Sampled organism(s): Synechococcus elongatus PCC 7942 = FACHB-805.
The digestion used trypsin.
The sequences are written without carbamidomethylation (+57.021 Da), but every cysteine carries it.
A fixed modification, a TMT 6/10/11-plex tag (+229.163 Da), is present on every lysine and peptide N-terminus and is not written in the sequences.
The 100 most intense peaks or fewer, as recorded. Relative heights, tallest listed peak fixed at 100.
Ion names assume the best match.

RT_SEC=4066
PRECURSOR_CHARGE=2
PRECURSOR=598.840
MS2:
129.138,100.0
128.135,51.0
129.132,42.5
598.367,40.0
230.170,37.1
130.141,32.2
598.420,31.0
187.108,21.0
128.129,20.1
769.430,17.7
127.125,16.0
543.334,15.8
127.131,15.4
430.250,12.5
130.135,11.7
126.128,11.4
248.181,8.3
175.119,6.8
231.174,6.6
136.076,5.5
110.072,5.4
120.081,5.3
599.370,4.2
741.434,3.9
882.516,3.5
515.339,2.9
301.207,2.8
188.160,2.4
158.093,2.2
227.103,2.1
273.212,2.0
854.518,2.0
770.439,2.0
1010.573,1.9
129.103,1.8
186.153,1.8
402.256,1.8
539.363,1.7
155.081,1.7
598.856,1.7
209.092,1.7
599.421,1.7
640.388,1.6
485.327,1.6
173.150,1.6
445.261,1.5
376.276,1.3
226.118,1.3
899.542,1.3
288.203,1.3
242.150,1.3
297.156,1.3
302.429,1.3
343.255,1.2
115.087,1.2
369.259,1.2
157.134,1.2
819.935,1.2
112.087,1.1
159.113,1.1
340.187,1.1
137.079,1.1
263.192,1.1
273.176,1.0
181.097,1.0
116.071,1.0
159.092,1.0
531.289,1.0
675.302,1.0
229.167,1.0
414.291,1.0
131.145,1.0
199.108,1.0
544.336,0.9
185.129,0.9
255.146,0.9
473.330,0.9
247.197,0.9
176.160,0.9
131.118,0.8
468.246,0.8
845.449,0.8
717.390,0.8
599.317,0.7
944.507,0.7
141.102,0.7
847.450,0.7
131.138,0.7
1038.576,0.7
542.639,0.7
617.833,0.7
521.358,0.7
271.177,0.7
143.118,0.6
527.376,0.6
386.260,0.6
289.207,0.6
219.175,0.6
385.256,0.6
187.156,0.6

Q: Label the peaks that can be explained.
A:
* 187.108 = y2 +PA
* 301.207 = b1 +A
* 430.250 = b2 +E
* 543.334 = b3 +L
* 640.388 = b4 +P
* 769.430 = b5 +E
* 882.516 = b6 +L
* 1010.573 = b7 +Q
* 297.156 = y3-H2O
* 273.212 = a1
* 402.256 = a2
* 515.339 = a3
* 741.434 = a5
* 854.518 = a6
* 340.187 = internal ELP
* 468.246 = internal PELQ
* 230.170 = whole tag
* 126.128 = reporter ion
* 127.125 = reporter ion
* 127.131 = reporter ion
* 128.129 = reporter ion
* 128.135 = reporter ion
* 129.132 = reporter ion
* 129.138 = reporter ion
* 130.135 = reporter ion
* 130.141 = reporter ion
* 131.138 = reporter ion
* 131.145 = reporter ion
* 231.174 = whole tag M+1
* 544.336 = b3 M+1
* 770.439 = b5 M+1

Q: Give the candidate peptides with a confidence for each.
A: AELPELQPA (0.99)

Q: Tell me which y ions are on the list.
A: y2.